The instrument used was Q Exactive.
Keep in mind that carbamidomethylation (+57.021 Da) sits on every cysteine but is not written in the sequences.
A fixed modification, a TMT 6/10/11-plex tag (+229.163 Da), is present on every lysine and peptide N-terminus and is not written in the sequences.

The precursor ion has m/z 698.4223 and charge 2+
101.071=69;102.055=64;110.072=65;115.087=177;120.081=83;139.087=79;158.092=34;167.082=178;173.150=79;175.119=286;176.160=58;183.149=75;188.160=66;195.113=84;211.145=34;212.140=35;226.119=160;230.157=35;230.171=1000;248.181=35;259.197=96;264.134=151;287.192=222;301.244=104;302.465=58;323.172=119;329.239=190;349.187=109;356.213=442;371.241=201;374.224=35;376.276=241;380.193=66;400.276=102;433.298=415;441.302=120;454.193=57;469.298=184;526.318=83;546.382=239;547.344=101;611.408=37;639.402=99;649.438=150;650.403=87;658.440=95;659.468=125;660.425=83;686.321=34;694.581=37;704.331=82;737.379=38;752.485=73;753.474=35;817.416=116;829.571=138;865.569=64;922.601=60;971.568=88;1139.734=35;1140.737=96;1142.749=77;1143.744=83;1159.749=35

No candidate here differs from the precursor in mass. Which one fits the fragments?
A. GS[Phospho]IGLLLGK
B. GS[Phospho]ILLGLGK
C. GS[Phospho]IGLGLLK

A fits best.

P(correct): 0.99
Fragment assignments:
tag ion	230.171
b2-H3PO4	356.213
y2	433.298
y1	376.276
y3	546.382
b1	287.192
b3-H3PO4	469.298
precursor-H3PO4 2+	649.438
y6	829.571
y4	659.468
b5-H3PO4	639.402
a1	259.197
b4-H3PO4	526.318
b6-H3PO4	752.485
b7-H3PO4	865.569
b8-H3PO4	922.601
b2	454.193
b5	737.379